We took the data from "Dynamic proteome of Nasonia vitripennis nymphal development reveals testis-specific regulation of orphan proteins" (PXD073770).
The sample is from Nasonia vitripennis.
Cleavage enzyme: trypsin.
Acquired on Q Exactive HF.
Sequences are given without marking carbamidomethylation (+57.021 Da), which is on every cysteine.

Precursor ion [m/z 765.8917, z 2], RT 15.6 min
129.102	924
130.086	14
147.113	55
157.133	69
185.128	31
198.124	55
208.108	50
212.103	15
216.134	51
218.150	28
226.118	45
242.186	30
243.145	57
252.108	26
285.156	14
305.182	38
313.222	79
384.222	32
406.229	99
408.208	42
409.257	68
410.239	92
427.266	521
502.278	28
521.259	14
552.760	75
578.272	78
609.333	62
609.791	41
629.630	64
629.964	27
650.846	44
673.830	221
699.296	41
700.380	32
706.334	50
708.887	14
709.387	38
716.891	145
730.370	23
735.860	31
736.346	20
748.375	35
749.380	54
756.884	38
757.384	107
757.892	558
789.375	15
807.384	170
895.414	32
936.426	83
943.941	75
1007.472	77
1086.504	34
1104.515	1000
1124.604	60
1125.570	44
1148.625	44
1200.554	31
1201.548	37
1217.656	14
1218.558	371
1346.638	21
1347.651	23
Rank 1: ALKNPAETQGDTSAK
Assignment confidence: 0.99
Modified residues: none
Bonds covered: 14 of 14
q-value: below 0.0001
Precursor neutral mass: 1529.769 Da
Order taken from the database: none
What each peak is: 129.10 (y1-H2O), 130.09 (y1-NH3), 147.11 (y1), 157.13 (a2), 185.13 (b2), 212.10 (internal-NP), 218.15 (y2), 242.19 (internal-LK), 243.15 (internal-KN), 305.18 (y3), 313.22 (b3), 406.23 (y4), 409.26 (b4-H2O), 410.24 (b4-NH3), 427.27 (b4), 521.26 (y5), 552.76 (y11++), 578.27 (y6), 609.79 (y12++), 673.83 (y13++), 706.33 (y7), 730.37 (y14++), 756.88 (p-H2O++), 757.38 (p-NH3++), 789.38 (y8-H2O), 807.38 (y8), 936.43 (y9), 1007.47 (y10), 1086.50 (y11-H2O), 1104.52 (y11), 1200.55 (y12-H2O), 1201.55 (y12-H2O isotope), 1218.56 (y12), 1346.64 (y13), 1347.65 (y13 isotope)